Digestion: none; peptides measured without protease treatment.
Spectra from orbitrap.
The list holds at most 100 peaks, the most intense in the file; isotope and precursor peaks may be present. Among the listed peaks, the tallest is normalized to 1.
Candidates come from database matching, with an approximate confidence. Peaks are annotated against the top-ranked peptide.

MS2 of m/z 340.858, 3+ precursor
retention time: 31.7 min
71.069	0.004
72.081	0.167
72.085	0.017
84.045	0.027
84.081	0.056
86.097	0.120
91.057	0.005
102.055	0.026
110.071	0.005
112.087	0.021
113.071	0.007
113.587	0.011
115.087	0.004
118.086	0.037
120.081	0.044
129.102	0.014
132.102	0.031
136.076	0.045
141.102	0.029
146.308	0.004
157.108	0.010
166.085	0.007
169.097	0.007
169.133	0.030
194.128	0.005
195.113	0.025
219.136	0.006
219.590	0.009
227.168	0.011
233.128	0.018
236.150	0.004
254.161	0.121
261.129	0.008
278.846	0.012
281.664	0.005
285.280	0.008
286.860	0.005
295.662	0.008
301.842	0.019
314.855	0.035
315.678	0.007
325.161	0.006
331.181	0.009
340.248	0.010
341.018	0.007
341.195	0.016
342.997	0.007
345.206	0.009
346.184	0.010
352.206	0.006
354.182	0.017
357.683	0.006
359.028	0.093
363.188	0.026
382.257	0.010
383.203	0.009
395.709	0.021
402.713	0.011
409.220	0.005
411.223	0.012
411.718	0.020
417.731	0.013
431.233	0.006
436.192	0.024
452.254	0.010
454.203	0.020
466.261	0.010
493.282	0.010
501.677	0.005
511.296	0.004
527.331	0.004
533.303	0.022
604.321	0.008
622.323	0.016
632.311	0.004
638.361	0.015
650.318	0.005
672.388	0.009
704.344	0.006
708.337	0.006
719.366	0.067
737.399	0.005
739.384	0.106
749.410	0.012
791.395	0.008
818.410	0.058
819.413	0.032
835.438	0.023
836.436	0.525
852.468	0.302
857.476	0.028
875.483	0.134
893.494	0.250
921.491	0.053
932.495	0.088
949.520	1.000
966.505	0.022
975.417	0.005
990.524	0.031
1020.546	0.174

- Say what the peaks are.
  86.097 [imm L/I] | 112.087 [imm R-NH3] | 132.102 [y1] | 136.076 [imm Y] | 141.102 [a2] | 169.097 [b2] | 219.136 [y2] | 345.206 [y6++] | 417.731 [y7-H2O++] | 466.261 [y8-H2O++] | 533.303 [y5] | 672.388 [y6-NH3] | 835.438 [y7-NH3] | 852.468 [y7] | 932.495 [y8-NH3] | 949.520 [y8]

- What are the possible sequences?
    APYRGRTSI [0.95]

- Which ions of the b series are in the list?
  b2.

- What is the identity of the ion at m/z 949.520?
  Assignment for m/z 949.520: y8, i.e. the last 8 residues (PYRGRTSI), charge 1+.